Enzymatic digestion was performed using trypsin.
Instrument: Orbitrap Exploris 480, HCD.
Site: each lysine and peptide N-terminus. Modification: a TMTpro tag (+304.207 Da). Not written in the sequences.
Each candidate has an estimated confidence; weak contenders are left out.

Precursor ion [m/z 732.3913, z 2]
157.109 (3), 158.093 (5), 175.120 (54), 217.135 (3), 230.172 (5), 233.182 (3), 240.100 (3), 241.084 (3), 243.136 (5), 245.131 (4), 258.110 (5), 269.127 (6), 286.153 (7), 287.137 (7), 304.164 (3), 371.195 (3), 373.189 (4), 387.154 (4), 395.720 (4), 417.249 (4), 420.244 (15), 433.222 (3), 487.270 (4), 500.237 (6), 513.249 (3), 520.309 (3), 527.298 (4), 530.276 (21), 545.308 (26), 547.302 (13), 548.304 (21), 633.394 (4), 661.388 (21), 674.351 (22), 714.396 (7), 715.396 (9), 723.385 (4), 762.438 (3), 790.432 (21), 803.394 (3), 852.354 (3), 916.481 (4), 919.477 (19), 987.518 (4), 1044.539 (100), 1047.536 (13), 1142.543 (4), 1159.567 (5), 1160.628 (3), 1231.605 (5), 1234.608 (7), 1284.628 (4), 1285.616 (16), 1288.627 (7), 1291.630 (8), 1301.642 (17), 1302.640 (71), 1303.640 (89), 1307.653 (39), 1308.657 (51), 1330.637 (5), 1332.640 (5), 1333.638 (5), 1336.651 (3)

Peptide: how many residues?
Length: 10 residues.

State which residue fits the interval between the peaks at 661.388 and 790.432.
The two peaks differ by 129.044; this matches glutamate (E), residue mass 129.043.

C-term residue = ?
It is arginine (R).

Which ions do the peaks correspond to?
* 157.109 = y(1)-H2O
* 158.093 = y(1)-NH3
* 175.120 = y(1)
* 240.100 = int(EQ-H2O)
* 243.136 = int(LE)
* 258.110 = int(EQ)
* 286.153 = y(2)-H2O
* 287.137 = y(2)-NH3
* 304.164 = y(2)
* 371.195 = int(EQI)
* 387.154 = int(EEQ)
* 417.249 = y(3)
* 420.244 = b(1)
* 500.237 = int(LEEQ)
* 520.309 = a(3)
* 527.298 = y(4)-H2O
* 545.308 = y(4)
* 548.304 = b(3)
* 633.394 = a(4)
* 661.388 = b(4)
* 674.351 = y(5)
* 723.385 = parent-H2O++
* 762.438 = a(5)
* 790.432 = b(5)
* 803.394 = y(6)
* 916.481 = y(7)
* 919.477 = b(6)
* 987.518 = y(8)
* 1044.539 = y(9)
* 1047.536 = b(7)
* 1160.628 = b(8)

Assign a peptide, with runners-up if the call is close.
DGALEEQIER
Est. probability: 99%